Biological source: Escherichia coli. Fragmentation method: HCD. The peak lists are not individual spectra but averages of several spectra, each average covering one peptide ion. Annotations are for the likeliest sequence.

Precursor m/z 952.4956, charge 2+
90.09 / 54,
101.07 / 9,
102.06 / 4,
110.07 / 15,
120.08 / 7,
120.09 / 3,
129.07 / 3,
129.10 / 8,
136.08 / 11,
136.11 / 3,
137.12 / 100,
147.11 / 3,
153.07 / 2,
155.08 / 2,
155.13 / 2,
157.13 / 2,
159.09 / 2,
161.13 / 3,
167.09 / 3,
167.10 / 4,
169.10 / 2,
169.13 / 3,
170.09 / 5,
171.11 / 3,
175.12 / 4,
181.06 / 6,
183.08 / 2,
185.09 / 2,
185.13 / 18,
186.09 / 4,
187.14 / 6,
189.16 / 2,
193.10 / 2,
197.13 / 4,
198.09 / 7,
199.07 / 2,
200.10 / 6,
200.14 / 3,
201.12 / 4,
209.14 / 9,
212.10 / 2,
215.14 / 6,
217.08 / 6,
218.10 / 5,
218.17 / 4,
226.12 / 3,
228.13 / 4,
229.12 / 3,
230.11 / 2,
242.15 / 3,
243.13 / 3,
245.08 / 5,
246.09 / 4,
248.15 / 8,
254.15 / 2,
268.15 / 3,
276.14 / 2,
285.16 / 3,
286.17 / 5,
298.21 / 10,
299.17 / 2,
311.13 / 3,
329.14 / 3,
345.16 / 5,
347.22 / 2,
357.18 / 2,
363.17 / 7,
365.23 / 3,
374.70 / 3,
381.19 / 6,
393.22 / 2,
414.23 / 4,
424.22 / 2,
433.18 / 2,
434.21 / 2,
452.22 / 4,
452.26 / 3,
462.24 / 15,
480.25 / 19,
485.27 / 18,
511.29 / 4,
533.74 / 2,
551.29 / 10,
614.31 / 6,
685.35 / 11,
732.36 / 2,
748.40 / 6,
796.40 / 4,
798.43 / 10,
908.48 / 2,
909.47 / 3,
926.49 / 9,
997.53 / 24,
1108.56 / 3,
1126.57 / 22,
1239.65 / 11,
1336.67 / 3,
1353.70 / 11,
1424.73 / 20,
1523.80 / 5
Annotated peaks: 101.07 [imm. Q], 102.06 [imm. E], 185.13 [y1], 217.08 [a2], 245.08 [b2], 285.16 [internal-VAN], 286.17 [y2], 299.17 [internal-ANL], 311.13 [internal-EAQ-H2O], 329.14 [internal-EAQ], 347.22 [internal-EK[+8.0142]V-H2O], 357.18 [internal-NLE], 363.17 [b3-H2O], 365.23 [internal-EK[+8.0142]V], 381.19 [b3], 414.23 [y3], 452.26 [a4], 462.24 [b4-H2O], 480.25 [b4], 485.27 [y4], 551.29 [b5], 614.31 [y5], 685.35 [y6], 798.43 [y7], 908.48 [y8-H2O], 909.47 [y8-NH3], 926.49 [y8], 997.53 [y9], 1108.56 [y10-H2O], 1126.57 [y10], 1239.65 [y11], 1336.67 [y12-NH3], 1353.70 [y12], 1424.73 [y13], 1523.80 [y14]
Best match: DEK[+8.0142]VANLEAQLAEAQTR[+10.0083] (0.99)
Modifications: a heavy SILAC label on K3 and a heavy SILAC label on R17 | Explained intensity: 41% | Protein: Protein GrpE (grpE, P09372)